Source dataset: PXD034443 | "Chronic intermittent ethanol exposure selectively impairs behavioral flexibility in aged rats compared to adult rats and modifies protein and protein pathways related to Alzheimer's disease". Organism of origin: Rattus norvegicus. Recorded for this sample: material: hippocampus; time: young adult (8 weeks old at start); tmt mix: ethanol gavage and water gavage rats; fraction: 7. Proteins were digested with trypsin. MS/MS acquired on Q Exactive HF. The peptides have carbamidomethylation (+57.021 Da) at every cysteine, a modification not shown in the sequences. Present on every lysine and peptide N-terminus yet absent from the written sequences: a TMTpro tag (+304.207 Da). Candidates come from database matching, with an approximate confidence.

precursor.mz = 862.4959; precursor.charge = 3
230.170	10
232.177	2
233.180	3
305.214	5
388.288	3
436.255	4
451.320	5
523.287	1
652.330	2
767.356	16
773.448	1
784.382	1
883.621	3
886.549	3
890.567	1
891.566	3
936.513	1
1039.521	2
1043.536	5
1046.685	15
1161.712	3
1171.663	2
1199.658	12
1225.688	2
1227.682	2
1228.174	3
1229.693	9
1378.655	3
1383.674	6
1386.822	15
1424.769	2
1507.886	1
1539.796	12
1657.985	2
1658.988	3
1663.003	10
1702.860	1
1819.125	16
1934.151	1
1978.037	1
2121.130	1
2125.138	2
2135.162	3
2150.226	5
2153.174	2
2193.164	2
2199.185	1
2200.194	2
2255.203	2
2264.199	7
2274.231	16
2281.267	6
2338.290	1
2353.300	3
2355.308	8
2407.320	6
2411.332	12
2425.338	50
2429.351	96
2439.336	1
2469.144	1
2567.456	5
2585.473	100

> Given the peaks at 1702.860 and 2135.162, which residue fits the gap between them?
The observed gap, 432.302, agrees with the residue mass of lysine (K) with a TMTpro tag, 432.302.

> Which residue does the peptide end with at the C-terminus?
Lysine [K].

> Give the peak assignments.
451.320,y1
883.621,y2
1046.685,y3
1161.712,y4
1386.822,y6
1819.125,y7
1934.151,y8
2150.226,y10
436.255,b1
523.287,b2
652.330,b3
767.356,b4
1199.658,b5
1424.769,b7
1539.796,b8
1702.860,b9
2135.162,b10
1171.663,a5
2585.473,precursor
773.448,internal DKPQ
936.513,internal PQDYK
305.214,whole tag

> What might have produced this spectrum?
MSEDKPQDYKK
Estimated confidence: almost certain

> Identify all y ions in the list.
y1, y2, y3, y4, y6, y7, y8 and y10.

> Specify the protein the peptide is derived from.
Catenin beta-1 (Ctnnb1, Q9WU82), residues 662 to 672.

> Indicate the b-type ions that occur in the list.
b1, b2, b3, b4, b5, b7, b8, b9 and b10.